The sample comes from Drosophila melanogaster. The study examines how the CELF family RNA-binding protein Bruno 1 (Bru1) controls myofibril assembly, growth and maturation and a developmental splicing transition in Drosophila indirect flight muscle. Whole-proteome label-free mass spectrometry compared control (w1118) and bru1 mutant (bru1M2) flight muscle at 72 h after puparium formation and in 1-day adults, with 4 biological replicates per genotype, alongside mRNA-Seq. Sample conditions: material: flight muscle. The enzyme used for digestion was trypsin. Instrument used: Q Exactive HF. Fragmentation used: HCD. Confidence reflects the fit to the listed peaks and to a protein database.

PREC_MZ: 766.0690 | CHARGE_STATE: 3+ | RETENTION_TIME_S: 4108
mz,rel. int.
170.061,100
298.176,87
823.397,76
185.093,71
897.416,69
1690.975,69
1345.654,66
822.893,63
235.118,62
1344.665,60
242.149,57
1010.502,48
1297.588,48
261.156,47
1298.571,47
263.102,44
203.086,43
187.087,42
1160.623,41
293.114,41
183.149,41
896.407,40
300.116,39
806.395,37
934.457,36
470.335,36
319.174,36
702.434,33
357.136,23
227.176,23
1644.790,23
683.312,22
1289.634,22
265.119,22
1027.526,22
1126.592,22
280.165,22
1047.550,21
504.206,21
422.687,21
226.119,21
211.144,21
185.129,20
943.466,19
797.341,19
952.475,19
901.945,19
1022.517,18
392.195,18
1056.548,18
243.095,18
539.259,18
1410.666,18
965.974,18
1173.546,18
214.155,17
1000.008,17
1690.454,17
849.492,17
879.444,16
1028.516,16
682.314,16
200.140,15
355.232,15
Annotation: 298.176 b3 | 823.397 y13(2+) 13C | 185.093 b2 | 822.893 y13(2+) | 1297.588 y10 | 261.156 y2 | 934.457 y15-H2O(2+) | 1644.790 y13 | 280.165 b3-H2O | 1047.550 y17-H2O(2+) | 943.466 y15(2+) | 952.475 y7 | 392.195 y3 | 1056.548 y17(2+) | 539.259 y4 | 1410.666 y11 | 1000.008 y16(2+) | 879.444 y14(2+) | 355.232 internal LLQ
Potential peptides:
* SPLLQLPHLTEDHLYFMNK (prob. 0.99)
Elemental formula: C106H162N26O29S
Calculated monoisotopic mass: 2295.1722 Da
Bond coverage: 11 of 18
Observed mass: 2295.185 Da
Residues the ladder does not order: S1-P2, P7-H8, T10-D12, H13-Y15, N18-K19
Likely co-fragmented peptide: ALGDYIVDTFDGSR/2 at m/z 764.87, with 185.129 b2 | 242.149 b3 | 319.174 y3 | 682.314 y6 | 797.341 y7 | 896.407 y8